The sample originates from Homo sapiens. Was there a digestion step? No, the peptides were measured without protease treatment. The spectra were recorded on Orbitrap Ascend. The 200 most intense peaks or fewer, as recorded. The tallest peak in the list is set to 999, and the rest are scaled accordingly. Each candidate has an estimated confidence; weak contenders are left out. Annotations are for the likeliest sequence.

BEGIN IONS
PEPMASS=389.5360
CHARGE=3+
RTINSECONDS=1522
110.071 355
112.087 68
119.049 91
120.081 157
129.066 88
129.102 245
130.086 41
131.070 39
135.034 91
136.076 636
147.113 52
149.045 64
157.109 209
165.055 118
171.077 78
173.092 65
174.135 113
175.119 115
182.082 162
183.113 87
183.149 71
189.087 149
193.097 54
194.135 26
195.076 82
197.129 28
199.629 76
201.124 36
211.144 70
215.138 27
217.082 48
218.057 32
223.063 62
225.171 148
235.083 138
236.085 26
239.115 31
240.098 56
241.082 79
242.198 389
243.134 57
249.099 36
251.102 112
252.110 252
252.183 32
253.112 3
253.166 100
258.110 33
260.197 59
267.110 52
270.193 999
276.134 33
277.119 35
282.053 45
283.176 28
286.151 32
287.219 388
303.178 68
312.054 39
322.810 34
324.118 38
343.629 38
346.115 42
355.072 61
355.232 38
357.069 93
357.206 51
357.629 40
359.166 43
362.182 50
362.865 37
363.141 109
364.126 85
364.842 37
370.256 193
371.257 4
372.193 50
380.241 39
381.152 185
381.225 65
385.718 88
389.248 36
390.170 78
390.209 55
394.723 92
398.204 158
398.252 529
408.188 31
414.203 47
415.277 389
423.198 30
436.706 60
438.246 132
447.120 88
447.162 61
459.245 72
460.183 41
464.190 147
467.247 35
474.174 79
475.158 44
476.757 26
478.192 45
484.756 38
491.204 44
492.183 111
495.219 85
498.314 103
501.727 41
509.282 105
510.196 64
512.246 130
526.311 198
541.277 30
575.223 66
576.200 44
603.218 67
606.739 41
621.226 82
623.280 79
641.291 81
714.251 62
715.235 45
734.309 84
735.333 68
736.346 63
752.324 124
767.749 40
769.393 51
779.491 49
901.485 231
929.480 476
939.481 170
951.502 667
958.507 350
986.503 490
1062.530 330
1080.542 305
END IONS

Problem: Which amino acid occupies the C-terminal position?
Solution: Leucine or isoleucine, written L/I.

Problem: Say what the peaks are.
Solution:
398.20,y3
512.25,y4
641.29,y5
270.19,b2
398.25,b3
199.63,b3(2+)
526.31,b4
769.39,b6
243.13,y2-H2O
495.22,y4-NH3
623.28,y5-H2O
752.32,y6-NH3
252.18,b2-H2O
253.17,b2-NH3
380.24,b3-H2O
381.23,b3-NH3
509.28,b4-NH3
242.20,a2
370.26,a3
498.31,a4
363.14,internal ENH-H2O
381.15,internal ENH
510.20,internal ENHE
110.07,imm(H)
112.09,imm(R-NH3)
371.26,a3 isotope

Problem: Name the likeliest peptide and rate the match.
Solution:
- RLQQENHEL (0.99)